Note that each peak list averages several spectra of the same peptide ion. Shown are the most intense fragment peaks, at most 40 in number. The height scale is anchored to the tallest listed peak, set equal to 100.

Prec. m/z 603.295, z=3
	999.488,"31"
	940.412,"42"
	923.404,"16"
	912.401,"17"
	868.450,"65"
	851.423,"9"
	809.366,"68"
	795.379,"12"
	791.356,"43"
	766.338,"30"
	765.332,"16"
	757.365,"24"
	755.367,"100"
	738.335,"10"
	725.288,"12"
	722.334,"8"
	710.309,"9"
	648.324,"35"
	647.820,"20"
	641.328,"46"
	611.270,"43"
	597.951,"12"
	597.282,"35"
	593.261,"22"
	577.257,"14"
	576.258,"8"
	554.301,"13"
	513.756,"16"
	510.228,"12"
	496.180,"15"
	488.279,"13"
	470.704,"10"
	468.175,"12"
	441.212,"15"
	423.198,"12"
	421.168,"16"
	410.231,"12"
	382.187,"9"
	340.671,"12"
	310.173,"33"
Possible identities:
  VDAHSTPTMLNSLMYK: very strong, 99%
Chemical formula: C78H126N20O25S2
Matched peaks: {"310.173": "y2", "423.198": "b4", "441.212": "y3", "470.704": "b9^2", "510.228": "b5", "554.301": "y4", "593.261": "b6-H2O", "597.282": "precursor-H2O^3", "611.270": "b6", "641.328": "y5", "738.335": "y6-NH3", "755.367": "y6", "791.356": "b8-H2O", "809.366": "b8", "851.423": "y7-NH3", "868.450": "y7", "912.401": "a9", "940.412": "b9", "999.488": "y8"}

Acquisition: The biological source of the sample is Zea mays. Frag. method: CID.